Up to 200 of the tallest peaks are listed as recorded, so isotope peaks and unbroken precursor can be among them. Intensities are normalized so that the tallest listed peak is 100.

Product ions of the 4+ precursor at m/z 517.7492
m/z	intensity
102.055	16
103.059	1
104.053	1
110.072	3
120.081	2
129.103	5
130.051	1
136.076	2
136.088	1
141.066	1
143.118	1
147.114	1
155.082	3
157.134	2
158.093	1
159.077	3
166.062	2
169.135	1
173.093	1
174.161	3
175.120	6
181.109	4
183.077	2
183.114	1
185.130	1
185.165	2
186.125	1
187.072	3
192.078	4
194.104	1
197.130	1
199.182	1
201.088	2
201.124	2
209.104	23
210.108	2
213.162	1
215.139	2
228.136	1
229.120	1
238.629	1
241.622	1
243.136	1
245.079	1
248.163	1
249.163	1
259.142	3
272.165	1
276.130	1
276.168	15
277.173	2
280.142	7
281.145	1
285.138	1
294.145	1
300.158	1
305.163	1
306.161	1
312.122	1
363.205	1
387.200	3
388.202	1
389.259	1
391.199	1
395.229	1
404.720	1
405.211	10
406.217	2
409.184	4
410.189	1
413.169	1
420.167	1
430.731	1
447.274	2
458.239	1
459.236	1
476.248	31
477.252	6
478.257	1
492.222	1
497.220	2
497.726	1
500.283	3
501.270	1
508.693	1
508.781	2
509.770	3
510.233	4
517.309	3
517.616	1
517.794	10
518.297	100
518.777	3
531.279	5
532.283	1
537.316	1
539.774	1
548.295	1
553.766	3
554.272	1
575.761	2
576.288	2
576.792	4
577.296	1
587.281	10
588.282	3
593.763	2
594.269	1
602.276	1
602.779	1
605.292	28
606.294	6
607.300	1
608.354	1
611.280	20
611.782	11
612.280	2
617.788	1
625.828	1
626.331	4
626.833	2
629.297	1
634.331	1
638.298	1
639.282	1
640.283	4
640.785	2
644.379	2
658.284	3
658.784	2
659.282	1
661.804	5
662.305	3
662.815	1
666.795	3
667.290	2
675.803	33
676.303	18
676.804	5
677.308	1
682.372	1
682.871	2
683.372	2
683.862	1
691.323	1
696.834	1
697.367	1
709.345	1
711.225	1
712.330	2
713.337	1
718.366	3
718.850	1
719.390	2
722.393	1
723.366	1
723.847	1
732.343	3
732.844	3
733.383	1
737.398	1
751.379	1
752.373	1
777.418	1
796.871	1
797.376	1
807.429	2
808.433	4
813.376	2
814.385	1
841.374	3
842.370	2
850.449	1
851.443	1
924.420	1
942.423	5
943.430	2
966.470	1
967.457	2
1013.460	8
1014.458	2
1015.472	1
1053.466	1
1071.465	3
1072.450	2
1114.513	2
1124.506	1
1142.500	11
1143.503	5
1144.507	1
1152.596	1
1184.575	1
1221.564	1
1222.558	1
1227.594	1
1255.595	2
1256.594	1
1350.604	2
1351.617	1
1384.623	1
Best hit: AHAETPDRDLDELEAETR
ID confidence: 0.99
Also possible: none close
PTMs: none; Intensity explained: 50%; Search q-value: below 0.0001; Protein: Chemotaxis protein CheZ, putative (DVU_1458, Q72C26); Stretches of unproven order: A1-H2, P6-D9
Assigned peaks: y1 at 175.120, y2 at 276.168, y3 at 405.211, y4 at 476.248, y4^2+ at 238.629, y5 at 605.292, b2 at 209.104, b3 at 280.142, b4 at 409.184, b5 at 510.233, b9^2+ at 497.220, b10^2+ at 553.766, b11 at 1221.564, b11^2+ at 611.280, b12 at 1350.604, b12^2+ at 675.803, b13^2+ at 732.343, b14^2+ at 796.871, y1-NH3 at 158.093, y2-NH3 at 259.142, y3-H2O at 387.200, y3-H2O^2+ at 194.104, y4-H2O at 458.239, y5-H2O at 587.281, y5-H2O^2+ at 294.145, b5-H2O at 492.222, b11-H2O^2+ at 602.276, b12-H2O^2+ at 666.795, a2 at 181.109, int AE-CO at 173.093, int AE-H2O at 183.077, int AE at 201.088, int DL-CO at 201.124, int EL-CO at 215.139, int DL at 229.120, int EL at 243.136, int DE at 245.079, int PDRDLD at 712.330, imm(E) at 102.055, imm(H) at 110.072, imm(E) isotope at 103.059, b2 isotope at 210.108, y2 isotope at 277.173, b3 isotope at 281.145, y3-H2O isotope at 388.202, y3 isotope at 406.217, b4 isotope at 410.189, y4 isotope at 477.252, y4 2nd isotope at 478.257, b9^2+ isotope at 497.726, b10^2+ isotope at 554.272, y5-H2O isotope at 588.282, b11-H2O^2+ isotope at 602.779, y5 isotope at 606.294, y5 2nd isotope at 607.300, b11^2+ isotope at 611.782, b11^2+ 2nd isotope at 612.280, b12-H2O^2+ isotope at 667.290, b12^2+ isotope at 676.303, b12^2+ 2nd isotope at 676.804, b12^2+ 3rd isotope at 677.308, int PDRDLD isotope at 713.337, b13^2+ isotope at 732.844, b14^2+ isotope at 797.376, b11 isotope at 1222.558, b12 isotope at 1351.617

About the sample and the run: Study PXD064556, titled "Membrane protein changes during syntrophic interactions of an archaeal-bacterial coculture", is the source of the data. Species listed for the study: Nitratidesulfovibrio vulgaris str. Hildenborough and Methanococcus maripaludis S2. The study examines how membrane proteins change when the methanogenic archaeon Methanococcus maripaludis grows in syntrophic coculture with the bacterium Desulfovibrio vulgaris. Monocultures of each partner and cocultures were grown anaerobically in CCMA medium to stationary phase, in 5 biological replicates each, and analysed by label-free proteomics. The sample: material: whole cells; medium: CCMA medium, anaerobic, 37 °C; time: stationary phase. Digestion enzyme: trypsin. Precursors were fragmented using HCD; instrument: Orbitrap Exploris 480.